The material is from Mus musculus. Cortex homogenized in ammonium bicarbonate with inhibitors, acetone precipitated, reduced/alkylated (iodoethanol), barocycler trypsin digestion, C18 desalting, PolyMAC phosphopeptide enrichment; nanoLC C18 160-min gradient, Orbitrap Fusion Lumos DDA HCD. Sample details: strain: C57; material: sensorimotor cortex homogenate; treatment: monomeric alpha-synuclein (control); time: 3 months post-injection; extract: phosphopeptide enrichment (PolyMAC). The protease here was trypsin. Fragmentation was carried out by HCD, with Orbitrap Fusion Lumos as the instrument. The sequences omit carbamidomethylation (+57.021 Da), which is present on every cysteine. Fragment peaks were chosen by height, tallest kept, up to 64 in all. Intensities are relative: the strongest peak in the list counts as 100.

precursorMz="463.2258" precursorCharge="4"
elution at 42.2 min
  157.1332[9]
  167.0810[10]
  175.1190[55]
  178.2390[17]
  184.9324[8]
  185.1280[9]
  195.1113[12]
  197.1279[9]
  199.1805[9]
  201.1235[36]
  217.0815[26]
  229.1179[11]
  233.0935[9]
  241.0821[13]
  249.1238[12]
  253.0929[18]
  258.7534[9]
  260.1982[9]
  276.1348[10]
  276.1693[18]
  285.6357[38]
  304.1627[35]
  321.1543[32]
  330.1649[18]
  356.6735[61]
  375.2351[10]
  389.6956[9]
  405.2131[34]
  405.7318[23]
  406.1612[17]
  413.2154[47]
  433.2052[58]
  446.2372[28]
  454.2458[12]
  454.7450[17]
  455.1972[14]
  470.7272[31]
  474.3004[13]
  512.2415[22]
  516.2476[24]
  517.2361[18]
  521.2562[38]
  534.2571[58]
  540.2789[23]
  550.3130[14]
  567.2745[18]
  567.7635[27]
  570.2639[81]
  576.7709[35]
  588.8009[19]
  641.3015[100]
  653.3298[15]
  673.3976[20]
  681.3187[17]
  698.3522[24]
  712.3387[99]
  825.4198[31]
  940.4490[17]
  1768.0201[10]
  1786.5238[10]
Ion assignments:
m/z 175.12: y(1) +R
m/z 304.16: y(2) +E
m/z 433.21: y(3) +E
m/z 570.26: y(4) +H
m/z 285.64: y(4)^2
m/z 641.30: y(5) +A
m/z 321.15: y(5)^2
m/z 712.34: y(6) +A
m/z 356.67: y(6)^2
m/z 825.42: y(7) +L
m/z 413.22: y(7)^2
m/z 940.45: y(8) +D
m/z 470.73: y(8)^2
m/z 521.26: y(9)^2 +T
m/z 276.17: b(2) +KF
m/z 405.21: b(3) +E
m/z 534.26: b(4) +E
m/z 681.32: b(5) +F
m/z 516.25: b(13)^3
m/z 512.24: y(9)-H2O^2
m/z 576.77: y(10)-NH3^2
m/z 517.24: b(4)-NH3
m/z 653.33: a(5)
m/z 157.13: int(LA-CO)
m/z 185.13: int(LA)
m/z 201.12: int(DL-CO)
m/z 217.08: int(TD)
m/z 229.12: int(DL)
m/z 276.13: int(FQ)
m/z 330.16: int(TDL)
m/z 406.16: int(FEE)
Potential peptides:
* KFEEFQTDLAAHEER	confident, 99%
Modified residues: none
Chemical formula: C81H120N22O28
Calculated mass: 1848.8642 Da
Mass error: +5.3 ppm
Protein: Spectrin alpha chain, non-erythrocytic 1 (Sptan1, P16546)
Location: 190-204
Species: Mus musculus
Measured neutral mass: 1848.874 Da
Order taken from the database: K1-F2